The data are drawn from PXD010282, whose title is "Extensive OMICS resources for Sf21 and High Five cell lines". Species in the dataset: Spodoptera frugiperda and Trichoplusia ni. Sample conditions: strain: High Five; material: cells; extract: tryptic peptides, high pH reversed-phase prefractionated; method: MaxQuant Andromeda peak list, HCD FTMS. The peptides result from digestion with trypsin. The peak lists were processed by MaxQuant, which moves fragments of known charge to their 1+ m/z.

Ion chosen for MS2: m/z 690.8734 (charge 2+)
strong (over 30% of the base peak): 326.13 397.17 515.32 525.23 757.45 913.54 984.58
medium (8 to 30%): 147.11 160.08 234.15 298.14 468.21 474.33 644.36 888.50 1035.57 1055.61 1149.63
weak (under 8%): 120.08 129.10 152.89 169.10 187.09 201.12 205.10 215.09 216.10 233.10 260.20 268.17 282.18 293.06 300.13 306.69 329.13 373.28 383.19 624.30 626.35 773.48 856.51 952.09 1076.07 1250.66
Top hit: DN[Ammonia-loss]LAAGVLEPAISK (likely, 70%)
Interpreted peaks: 129.10 is y1-H2O, 147.11 is y1, 169.10 is internal PA, 201.12 is internal IS, 234.15 is y2, 282.18 is internal PAI, 298.14 is a3, 326.13 is b3, 397.17 is b4, 468.21 is b5, 515.32 is y5, 525.23 is b6, 624.30 is b7, 626.35 is y6-H2O, 644.36 is y6, 757.45 is y7, 856.51 is y8, 913.54 is y9, 984.58 is y10, 1055.61 is y11